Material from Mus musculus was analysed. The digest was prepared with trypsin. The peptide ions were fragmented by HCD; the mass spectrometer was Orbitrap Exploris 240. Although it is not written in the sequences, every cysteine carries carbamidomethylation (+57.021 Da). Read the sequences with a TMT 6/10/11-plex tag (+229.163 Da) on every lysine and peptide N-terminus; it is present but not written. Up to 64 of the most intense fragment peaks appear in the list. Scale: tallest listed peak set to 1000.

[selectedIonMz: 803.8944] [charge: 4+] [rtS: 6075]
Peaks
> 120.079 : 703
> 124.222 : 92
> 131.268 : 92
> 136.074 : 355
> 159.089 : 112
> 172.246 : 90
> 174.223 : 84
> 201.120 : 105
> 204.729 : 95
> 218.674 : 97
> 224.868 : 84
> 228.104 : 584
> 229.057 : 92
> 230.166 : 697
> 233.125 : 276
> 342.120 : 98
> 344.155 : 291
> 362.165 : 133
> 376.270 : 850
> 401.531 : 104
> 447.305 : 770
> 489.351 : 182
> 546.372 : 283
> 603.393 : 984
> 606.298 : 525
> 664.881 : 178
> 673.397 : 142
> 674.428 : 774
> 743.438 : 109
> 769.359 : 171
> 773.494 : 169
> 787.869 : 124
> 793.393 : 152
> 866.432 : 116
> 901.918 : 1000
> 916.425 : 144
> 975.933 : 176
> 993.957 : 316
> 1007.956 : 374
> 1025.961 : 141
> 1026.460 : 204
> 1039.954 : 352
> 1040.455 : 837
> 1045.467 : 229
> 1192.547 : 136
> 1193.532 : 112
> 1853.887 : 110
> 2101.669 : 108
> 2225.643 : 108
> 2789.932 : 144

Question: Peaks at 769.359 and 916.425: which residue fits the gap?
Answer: Gap 147.066: phenylalanine (F), residue mass 147.068.

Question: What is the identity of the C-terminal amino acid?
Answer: Lysine (K)

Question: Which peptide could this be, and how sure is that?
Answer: FNDYFEFPRELDM[Oxidation]EPYTVAGVAK
Match confidence: near certain

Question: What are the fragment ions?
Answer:
  120.079 immonium F
  136.074 immonium Y
  201.120 TV internal
  230.166 cleaved tag
  344.155 PYT-H2O internal
  362.165 PYT internal
  376.270 y1
  447.305 y2
  546.372 y3
  603.393 y4
  606.298 b3
  674.428 y5
  769.359 b4
  773.494 y6
  787.869 b10++
  901.918 b12++
  916.425 b5
  1039.954 b14++
  1040.455 b14++ isotope
  1045.467 b6